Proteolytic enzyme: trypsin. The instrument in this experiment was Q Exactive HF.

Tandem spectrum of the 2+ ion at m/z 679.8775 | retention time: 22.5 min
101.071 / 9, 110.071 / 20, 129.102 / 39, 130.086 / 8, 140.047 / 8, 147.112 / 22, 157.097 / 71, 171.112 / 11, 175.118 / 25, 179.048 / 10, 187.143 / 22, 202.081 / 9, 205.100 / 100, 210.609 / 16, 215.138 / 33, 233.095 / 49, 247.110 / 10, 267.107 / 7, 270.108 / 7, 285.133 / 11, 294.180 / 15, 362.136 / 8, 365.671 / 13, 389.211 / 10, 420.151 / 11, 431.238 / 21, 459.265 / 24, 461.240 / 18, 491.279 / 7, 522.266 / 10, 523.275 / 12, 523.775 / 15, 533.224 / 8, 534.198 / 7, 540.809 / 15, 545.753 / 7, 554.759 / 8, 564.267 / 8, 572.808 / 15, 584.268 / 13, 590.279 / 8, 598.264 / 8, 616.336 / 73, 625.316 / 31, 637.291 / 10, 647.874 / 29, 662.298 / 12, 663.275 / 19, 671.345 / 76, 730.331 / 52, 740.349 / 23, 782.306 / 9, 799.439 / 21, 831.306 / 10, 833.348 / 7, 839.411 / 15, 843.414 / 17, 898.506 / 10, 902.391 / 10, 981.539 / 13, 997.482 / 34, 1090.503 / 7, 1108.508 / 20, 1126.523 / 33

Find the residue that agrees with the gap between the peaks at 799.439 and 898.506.
The gap amounts to 99.067; the matching residue is valine (V) at residue mass 99.068.

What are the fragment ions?
175.118  y1
459.265  y4
671.345  y6
799.439  y7
898.506  y8
523.275  y9^2+
572.808  y10^2+
215.138  b2
461.240  b4
981.539  y9-CH4SO
491.279  y9-CH4SO^2+
540.809  y10-CH4SO^2+
187.143  a2
647.874  p-CH4SO^2+
101.071  imm. Q
523.775  y9^2+ isotope

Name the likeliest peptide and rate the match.
TLVM[Oxidation]VKPDGVQR (confidence 0.99)

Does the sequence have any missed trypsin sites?
Count: 0.

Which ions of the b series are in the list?
b2 and b4.